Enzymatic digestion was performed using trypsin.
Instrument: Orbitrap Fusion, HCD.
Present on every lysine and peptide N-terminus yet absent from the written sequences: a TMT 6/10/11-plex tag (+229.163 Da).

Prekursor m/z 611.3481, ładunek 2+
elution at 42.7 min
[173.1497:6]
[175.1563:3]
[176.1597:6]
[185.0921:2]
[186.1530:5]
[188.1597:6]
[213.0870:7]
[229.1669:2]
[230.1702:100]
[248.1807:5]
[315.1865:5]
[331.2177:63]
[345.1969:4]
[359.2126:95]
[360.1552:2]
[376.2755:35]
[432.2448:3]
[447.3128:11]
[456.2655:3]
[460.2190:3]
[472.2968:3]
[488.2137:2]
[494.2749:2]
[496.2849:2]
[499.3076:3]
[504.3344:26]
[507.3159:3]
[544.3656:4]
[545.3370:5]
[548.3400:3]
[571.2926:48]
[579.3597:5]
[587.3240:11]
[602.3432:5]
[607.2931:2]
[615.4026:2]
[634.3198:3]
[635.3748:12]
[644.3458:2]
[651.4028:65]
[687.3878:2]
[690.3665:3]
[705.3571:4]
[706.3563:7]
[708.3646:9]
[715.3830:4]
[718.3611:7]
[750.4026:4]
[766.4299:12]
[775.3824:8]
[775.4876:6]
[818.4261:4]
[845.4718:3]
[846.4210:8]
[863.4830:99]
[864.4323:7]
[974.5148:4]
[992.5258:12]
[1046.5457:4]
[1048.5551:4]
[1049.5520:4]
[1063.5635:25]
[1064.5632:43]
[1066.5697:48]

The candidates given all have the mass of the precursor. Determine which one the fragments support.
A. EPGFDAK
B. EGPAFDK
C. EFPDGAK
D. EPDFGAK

Answer: D
Count of matched b and y ions: 9 for A, 5 for B, 9 for C and 13 for D.

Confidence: near certain
Peaks accounted for:
mz,ion
185.0921,int PD-CO
213.0870,int PD
230.1702,whole tag
331.2177,a1
359.2126,b1
360.1552,int PDF
376.2755,y1
432.2448,y6^2
447.3128,y2
456.2655,b2
488.2137,int PDFGA
504.3344,y3
571.2926,b3
602.3432,prec-H2O^2
651.4028,y4
690.3665,a4
718.3611,b4
766.4299,y5
775.3824,b5
818.4261,a6
845.4718,y6-H2O
846.4210,b6
863.4830,y6